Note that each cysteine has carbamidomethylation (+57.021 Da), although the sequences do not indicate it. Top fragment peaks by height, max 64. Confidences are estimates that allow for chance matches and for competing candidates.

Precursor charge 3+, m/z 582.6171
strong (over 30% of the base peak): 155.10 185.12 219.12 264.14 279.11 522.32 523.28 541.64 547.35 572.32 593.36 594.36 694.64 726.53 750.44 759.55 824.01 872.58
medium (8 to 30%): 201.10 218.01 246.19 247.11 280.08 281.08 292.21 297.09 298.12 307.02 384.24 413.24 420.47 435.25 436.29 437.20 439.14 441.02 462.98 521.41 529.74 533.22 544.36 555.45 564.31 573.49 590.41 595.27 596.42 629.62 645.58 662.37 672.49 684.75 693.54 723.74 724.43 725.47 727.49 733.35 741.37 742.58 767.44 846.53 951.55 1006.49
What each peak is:
| m/z | ion |
|---|---|
| 155.10 | y1 |
| 219.12 | a2 |
| 247.11 | b2 |
| 420.47 | y11^3+ |
| 533.22 | y5 |
| 572.32 | y10^2+ |
| 662.37 | y6 |
| 733.35 | y7 |
| 750.44 | y13^2+ |
| 824.01 | y14^2+ |
| 846.53 | y8 |
| 1006.49 | y9 |
Candidate sequences:
1) VFLQDHCLAEGYGTK[Label:13C(6)15N(2)], 99%
Modified residues: a heavy SILAC label on K15
Chemical formula: C71[13C]6H116N18[15N]2O24S
Share of listed intensity explained: 22%
Bonds covered: 10 of 14
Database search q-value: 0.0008
Protein: NF-kappa-B-repressing factor (NKRF, O15226)
Species: Homo sapiens
Measured neutral mass: 1744.829 Da
Residues the ladder does not order: L3-Q4, G11-T14

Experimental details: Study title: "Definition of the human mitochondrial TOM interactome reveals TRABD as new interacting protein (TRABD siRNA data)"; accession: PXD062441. The sample material stems from Homo sapiens. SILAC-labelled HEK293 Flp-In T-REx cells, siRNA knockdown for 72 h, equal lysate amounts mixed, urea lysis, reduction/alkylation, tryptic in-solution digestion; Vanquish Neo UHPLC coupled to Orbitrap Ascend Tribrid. The sample: strain: HEK293 Flp-In T-REx; material: whole cell lysate; medium: SILAC DMEM high glucose with 10% dialyzed FBS; time: 72 h after siRNA transfection; silac mix: TRABD siRNA versus non-targeting siRNA. Proteins were cut into peptides with trypsin. Which instrument and fragmentation? Orbitrap Ascend and HCD. Fragment tolerance: 0.5 m/z.